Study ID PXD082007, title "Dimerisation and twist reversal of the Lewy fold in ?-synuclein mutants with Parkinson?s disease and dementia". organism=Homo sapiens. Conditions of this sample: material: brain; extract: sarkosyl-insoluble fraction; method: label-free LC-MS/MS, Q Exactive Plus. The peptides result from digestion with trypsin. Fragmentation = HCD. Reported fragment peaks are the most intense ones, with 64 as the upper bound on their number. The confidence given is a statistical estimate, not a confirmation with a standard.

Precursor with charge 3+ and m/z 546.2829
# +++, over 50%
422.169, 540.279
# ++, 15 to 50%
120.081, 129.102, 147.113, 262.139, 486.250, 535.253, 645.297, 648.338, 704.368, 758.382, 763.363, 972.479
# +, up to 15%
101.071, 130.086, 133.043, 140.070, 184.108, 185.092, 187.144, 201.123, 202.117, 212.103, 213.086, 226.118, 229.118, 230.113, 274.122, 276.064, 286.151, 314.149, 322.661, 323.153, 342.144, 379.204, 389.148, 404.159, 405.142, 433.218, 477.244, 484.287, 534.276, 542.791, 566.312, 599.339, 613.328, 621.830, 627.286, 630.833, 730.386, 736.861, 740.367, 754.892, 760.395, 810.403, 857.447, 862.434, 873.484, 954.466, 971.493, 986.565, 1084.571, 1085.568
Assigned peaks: {"a1": 101.07, "imm(F)": 120.08, "y1-18": 129.10, "y1-17": 130.09, "imm(C(cam))": 133.04, "y1": 147.11, "internal DI-28": 201.12, "a2": 202.12, "b2-18": 212.10, "b2-17": 213.09, "internal DI": 229.12, "b2": 230.11, "y2": 262.14, "internal IC[Carbamidomethyl]": 274.12, "internal C[Carbamidomethyl]D": 276.06, "internal ER": 286.15, "b5-18^2": 322.66, "b5-17^2": 323.15, "b6-18^2": 379.20, "internal IC[Carbamidomethyl]D": 389.15, "y3-18": 404.16, "y3-17": 405.14, "y3": 422.17, "internal FER": 433.22, "internal RLVD": 484.29, "b8-18^2": 486.25, "y4": 535.25, "prec-18^3": 540.28, "b9-18^2": 542.79, "y9^2": 566.31, "b10-18^2": 599.34, "y10-18^2": 621.83, "y10^2": 630.83, "b5-17": 645.30, "y5": 648.34, "y11^2": 704.37, "b12-18^2": 736.86, "y12^2": 754.89, "b6-17": 758.38, "y6": 763.36, "b7-17": 857.45, "y7": 862.43, "b8-18": 971.49, "b8-17": 972.48, "b9-18": 1084.57, "b9-17": 1085.57}
Shortlist:
* QTFERLVDIIC[Carbamidomethyl]DK - high
PTMs: carbamidomethylation on C11 | Mass error: -1.3 ppm | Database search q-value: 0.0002